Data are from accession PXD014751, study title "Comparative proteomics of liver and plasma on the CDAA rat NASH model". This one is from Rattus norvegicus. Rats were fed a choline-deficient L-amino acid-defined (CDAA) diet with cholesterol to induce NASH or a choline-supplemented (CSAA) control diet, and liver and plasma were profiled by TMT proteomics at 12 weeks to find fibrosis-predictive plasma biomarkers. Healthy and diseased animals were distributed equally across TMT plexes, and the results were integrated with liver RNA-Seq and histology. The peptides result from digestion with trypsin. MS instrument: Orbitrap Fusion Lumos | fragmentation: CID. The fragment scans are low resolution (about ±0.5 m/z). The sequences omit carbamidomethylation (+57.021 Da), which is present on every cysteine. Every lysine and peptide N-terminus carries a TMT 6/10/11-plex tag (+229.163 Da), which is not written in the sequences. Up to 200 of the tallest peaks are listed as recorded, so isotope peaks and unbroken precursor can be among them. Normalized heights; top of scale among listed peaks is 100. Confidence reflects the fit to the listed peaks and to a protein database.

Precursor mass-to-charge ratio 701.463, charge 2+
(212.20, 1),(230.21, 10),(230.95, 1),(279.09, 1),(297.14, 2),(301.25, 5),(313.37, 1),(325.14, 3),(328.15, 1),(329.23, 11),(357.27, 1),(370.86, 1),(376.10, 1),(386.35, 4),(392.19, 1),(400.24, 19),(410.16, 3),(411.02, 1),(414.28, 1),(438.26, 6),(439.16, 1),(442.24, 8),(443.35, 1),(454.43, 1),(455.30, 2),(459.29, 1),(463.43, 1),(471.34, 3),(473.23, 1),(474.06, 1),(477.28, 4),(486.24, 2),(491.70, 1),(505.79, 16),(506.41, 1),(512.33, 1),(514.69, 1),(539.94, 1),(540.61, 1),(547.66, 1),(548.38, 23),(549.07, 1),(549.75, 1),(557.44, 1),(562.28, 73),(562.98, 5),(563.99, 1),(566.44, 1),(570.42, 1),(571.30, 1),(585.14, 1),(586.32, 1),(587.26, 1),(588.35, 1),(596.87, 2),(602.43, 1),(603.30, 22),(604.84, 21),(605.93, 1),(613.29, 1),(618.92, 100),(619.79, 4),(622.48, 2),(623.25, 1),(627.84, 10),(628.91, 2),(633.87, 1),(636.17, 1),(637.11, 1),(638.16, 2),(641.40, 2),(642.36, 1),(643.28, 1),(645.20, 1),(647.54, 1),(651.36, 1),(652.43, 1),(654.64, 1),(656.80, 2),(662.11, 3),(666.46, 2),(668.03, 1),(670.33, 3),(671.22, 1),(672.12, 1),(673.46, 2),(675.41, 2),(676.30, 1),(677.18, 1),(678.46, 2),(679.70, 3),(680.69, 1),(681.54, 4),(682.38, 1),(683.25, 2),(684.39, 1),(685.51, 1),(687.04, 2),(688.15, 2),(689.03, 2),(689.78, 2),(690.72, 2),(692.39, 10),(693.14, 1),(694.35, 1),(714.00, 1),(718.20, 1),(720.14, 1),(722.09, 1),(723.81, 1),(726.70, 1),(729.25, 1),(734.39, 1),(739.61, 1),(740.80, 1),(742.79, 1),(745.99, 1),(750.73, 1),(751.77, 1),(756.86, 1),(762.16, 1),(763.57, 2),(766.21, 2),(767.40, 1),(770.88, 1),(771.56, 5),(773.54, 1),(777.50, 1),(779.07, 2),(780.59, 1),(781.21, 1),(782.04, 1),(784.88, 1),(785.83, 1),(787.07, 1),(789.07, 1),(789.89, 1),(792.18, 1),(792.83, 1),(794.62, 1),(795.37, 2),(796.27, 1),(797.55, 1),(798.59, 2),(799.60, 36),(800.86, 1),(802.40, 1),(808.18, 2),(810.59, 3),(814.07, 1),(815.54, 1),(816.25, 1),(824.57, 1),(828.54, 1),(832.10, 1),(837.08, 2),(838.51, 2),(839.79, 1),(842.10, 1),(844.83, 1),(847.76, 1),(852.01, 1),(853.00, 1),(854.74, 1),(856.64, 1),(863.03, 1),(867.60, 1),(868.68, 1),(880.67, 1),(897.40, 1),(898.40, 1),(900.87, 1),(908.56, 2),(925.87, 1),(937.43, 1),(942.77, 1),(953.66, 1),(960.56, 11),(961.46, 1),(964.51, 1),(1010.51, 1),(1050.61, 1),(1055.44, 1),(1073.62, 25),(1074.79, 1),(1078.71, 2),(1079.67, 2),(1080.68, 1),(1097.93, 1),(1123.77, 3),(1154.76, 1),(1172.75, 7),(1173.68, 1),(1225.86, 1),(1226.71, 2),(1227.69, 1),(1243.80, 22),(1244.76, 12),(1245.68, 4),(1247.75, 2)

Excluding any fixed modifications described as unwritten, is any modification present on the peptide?
The answer is no.

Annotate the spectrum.
a1 301.25
b1 329.23
b2 442.24
b2 iso1 443.35
b6^2+ 505.79
b7^2+ 562.28
y6 603.30
b8^2+ 618.92
precursor-H2O^2+ 692.39
a3 771.56
b3 799.60
y7 960.56
y7 iso1 961.46
y8 1073.62
y8 iso1 1074.79
b7 1123.77

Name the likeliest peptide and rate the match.
VLKPGGLLF
Posterior probability: 0.99